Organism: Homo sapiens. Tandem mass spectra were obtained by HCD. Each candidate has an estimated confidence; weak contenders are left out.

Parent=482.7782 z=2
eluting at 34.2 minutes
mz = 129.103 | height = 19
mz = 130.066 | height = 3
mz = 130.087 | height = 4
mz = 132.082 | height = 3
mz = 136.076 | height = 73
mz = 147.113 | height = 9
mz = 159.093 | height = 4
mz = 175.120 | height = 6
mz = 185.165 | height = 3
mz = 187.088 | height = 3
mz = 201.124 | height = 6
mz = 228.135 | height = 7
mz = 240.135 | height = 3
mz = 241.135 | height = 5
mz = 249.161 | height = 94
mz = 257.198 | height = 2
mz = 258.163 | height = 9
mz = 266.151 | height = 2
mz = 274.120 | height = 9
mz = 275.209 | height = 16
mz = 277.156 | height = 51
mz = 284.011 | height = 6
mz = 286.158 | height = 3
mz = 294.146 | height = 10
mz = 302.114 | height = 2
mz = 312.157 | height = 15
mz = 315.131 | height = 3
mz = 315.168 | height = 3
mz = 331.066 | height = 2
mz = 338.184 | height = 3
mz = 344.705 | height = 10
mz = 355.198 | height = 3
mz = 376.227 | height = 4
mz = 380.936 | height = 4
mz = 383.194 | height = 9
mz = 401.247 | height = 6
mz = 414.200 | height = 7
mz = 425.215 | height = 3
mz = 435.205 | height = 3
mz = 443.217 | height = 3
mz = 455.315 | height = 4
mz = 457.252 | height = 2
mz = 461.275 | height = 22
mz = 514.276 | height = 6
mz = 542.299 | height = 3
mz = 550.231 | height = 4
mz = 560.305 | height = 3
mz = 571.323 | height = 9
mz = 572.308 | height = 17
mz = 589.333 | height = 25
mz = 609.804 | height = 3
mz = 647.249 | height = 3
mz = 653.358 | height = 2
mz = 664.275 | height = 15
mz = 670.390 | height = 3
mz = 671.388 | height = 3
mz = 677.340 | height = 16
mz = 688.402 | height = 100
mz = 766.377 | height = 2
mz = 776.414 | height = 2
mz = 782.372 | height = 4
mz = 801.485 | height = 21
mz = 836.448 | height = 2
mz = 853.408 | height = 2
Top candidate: YLVQGEKK
ID confidence: almost certain, 99%
Mods: none; Chemical formula: C44H73N11O13; Theoretical neutral mass: 963.5389 Da; Share of listed intensity explained: 72%; Protein: Dynactin subunit 4 (DCTN4, Q9UJW0); Taxon: Homo sapiens; Observed mass: 963.542 Da
Annotated peaks: y1-H2O = 129.103, y1-NH3 = 130.087, Y immonium = 136.076, y1 = 147.113, int VQ = 228.135, a2 = 249.161, y2-H2O = 257.198, y2 = 275.209, b2 = 277.156, int QGE = 315.131, int GEK = 315.168, y6 2+ = 344.705, b3 = 376.227, y7 2+ = 401.247, int VQGE = 414.200, y4 = 461.275, y5-H2O = 571.323, y5-NH3 = 572.308, y5 = 589.333, y6-H2O = 670.390, y6 = 688.402, y7 = 801.485